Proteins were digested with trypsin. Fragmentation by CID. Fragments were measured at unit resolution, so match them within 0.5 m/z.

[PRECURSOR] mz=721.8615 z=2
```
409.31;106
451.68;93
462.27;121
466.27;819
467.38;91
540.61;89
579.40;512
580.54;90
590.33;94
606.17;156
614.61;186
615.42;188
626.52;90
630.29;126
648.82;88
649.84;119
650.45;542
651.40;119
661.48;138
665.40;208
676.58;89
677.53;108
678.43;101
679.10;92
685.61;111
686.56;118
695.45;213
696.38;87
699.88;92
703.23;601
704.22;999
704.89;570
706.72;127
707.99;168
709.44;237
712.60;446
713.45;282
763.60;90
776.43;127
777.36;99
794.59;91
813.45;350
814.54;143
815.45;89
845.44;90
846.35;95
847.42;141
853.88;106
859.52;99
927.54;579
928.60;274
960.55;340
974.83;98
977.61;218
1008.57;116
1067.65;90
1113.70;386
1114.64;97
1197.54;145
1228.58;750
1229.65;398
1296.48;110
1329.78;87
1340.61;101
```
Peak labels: [(466.27, "y4"), (1228.58, "y11"), (927.54, "y8"), (650.45, "y6"), (579.40, "y5"), (712.60, "p-H2O++"), (1229.65, "y11 13C"), (1113.70, "y10"), (813.45, "y7"), (928.60, "y8 13C"), (977.61, "b9"), (665.40, "y12++"), (1197.54, "b11"), (814.54, "y7 13C"), (847.42, "b8-NH3"), (776.43, "b7-NH3"), (630.29, "b6"), (651.40, "y6 13C"), (409.31, "y3"), (1114.64, "y10 13C"), (846.35, "b8-H2O"), (467.38, "y4 13C"), (580.54, "y5 13C"), (1329.78, "y12")]
Rank 1: LTDGENYAIGYVK
Certainty: 99%
Close rivals: -
Modified residues: none
Chemical formula: C65H99N15O22
Calculated monoisotopic mass: 1441.7089 Da
Share of listed intensity explained: 50%
Cleavages seen: 10 of 12
Source protein: M18 family aminopeptidase (SAMN02745229_02352, A0A1M5ZKM1)
Protein positions: 218-230
Species: Butyrivibrio fibrisolvens
Precursor neutral mass: 1441.708 Da